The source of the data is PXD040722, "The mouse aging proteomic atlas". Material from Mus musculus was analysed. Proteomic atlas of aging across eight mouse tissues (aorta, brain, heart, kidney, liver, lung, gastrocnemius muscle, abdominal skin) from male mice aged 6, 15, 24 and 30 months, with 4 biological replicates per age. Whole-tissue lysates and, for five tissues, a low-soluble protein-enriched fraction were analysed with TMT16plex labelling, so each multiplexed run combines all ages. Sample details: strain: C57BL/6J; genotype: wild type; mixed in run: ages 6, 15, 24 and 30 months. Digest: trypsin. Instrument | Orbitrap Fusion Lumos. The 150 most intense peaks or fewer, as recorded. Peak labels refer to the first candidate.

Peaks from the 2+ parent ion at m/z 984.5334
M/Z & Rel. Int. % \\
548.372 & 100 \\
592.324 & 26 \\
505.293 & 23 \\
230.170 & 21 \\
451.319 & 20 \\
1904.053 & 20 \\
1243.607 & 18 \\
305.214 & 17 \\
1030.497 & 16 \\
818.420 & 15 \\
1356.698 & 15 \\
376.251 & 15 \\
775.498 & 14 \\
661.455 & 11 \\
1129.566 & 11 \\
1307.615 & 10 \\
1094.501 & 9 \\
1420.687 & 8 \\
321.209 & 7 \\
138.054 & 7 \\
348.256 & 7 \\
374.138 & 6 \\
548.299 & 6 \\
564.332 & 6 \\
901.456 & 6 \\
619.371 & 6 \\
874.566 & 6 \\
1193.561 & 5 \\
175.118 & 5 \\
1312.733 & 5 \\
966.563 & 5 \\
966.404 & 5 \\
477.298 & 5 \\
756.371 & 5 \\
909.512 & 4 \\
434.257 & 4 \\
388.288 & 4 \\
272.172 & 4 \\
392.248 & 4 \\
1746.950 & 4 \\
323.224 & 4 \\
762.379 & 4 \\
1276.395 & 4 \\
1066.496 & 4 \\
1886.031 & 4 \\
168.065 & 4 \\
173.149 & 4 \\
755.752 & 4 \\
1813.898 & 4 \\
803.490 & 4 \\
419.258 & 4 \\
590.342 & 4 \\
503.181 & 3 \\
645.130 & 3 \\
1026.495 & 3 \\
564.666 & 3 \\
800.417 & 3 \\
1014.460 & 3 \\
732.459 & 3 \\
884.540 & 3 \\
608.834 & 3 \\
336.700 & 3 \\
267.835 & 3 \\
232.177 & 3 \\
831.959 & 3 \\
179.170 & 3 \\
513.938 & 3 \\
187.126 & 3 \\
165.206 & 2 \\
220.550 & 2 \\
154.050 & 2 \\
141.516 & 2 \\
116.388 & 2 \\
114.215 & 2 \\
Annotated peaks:
y(1) +K(+304.21): 451.319
y(2) +P: 548.372
y(3) +L: 661.455
y(4) +N: 775.498
y(5) +V: 874.566
b(1) +(+304.21)-A: 376.251
b(2) +E: 505.293
b(3) +S: 592.324
b(5) +PE: 818.420
b(7) +M(+15.99)E: 1094.501
b(8) +V: 1193.561
b(9) +N: 1307.615
b(10) +L: 1420.687
y(9)-CH4SO: 1312.733
b(6)-CH4SO: 901.456
b(7)-CH4SO: 1030.497
b(8)-CH4SO: 1129.566
b(9)-CH4SO: 1243.607
b(10)-CH4SO: 1356.698
a(1): 348.256
a(2): 477.298
a(3): 564.332
a(7): 1066.496
int PEM(+15.99): 374.138
int PEM(+15.99)E: 503.181
intact tag: 305.214
Candidate sequences:
1. (+304.21)-AESPEM(+15.99)EVNLPK(+304.21) (prob. 0.99)
Formula: C73[13C]14H144N16[15N]4O28S
Precursor error: -0.4 ppm
Protein: AHNAK nucleoprotein (Ahnak, E9Q616)
Organism: Mus musculus